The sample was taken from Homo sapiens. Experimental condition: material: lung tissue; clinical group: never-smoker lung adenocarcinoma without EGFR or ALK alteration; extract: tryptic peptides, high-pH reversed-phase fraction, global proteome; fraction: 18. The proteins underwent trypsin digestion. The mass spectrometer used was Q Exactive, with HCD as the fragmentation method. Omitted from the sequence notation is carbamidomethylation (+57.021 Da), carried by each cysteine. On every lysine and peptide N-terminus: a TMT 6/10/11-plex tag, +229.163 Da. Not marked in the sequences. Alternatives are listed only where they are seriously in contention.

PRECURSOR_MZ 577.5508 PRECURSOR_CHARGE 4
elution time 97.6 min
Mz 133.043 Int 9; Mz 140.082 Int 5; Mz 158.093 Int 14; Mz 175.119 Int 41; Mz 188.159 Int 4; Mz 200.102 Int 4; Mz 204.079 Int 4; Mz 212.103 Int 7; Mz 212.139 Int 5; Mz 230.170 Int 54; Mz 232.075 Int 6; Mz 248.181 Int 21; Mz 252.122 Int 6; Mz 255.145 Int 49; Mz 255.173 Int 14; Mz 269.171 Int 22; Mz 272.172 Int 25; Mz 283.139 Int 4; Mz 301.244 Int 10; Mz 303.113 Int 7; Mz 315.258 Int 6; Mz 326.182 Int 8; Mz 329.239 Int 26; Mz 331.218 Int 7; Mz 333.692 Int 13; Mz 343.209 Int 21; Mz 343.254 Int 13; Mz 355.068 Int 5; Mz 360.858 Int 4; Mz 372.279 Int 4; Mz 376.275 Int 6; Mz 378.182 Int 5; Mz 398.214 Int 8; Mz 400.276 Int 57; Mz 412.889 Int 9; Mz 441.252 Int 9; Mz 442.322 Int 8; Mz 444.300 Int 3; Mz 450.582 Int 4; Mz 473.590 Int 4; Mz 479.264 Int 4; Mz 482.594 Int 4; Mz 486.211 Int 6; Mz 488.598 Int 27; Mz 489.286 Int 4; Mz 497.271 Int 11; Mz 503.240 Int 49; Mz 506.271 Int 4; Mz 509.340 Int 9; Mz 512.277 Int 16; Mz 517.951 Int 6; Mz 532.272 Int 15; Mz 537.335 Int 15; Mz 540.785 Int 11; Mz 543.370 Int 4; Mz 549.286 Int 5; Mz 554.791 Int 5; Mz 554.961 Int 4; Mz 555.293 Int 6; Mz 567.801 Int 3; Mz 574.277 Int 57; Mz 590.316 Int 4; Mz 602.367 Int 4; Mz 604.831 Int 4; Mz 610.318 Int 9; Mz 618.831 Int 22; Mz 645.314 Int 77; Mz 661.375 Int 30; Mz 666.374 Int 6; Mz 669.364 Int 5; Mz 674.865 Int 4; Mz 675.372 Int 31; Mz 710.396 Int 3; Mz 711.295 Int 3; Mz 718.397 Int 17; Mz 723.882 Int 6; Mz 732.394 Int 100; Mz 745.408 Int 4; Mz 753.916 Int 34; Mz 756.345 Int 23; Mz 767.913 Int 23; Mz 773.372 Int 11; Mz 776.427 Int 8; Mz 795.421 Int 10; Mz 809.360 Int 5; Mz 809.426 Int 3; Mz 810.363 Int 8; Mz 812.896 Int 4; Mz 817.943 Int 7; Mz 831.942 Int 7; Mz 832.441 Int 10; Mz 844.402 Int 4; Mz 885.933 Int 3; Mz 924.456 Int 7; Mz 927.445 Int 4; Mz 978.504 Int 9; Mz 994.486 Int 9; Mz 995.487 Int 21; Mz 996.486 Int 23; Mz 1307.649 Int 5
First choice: VAHEEERVGLNAQAACAPR
Reliability: high, 99%
Runners-up: none close
Mods: only the fixed ones | Elemental formula: C93[13C]4H160N31[15N]O31S | Precursor error: -0.5 ppm | From protein: Nestin (NES, P48681) | Location: 142-160 | Measured neutral mass: 2306.174 Da
Fragment matches: 732.394 is b11^2+ | 645.314 is y6 | 400.276 is b2 | 574.277 is y5 | 230.170 is tag ion | 503.240 is y4 | 255.145 is y2-NH3 | 175.119 is y1 | 675.372 is b10^2+ | 488.598 is b11^3+ | 329.239 is b1 | 272.172 is y2 | 756.345 is y7-NH3 | 767.913 is b12^2+ | 618.831 is b9^2+ | 269.171 is b3^2+ | 343.209 is y3 | 512.277 is b12^3+ | 537.335 is b3 | 532.272 is b7-NH3^2+ | 158.093 is y1-NH3 | 333.692 is b4^2+ | 540.785 is b7^2+ | 773.372 is y7 | 795.421 is b5 | 301.244 is a1 | 832.441 is b13^2+ M+1 | 412.889 is b9^3+ | 509.340 is a3 | 133.043 is imm. C(cam) | 610.318 is b9-NH3^2+ | 398.214 is b5^2+ | 326.182 is y3-NH3 | 303.113 is internal AAC | 831.942 is b13^2+ | 924.456 is b6 | 723.882 is b11-NH3^2+ | 232.075 is internal AC | 666.374 is b4 | 252.122 is y4^2+ | 486.211 is y4-NH3 | 555.293 is b13^3+ M+1 | 204.079 is internal AC-CO | 200.102 is internal AQ | 450.582 is b10^3+ | 372.279 is a2 | 812.896 is y15-NH3^2+ | 844.402 is y8 | 590.316 is b8^2+ | 360.858 is b7^3+ | 554.961 is b13^3+ | 885.933 is y16^2+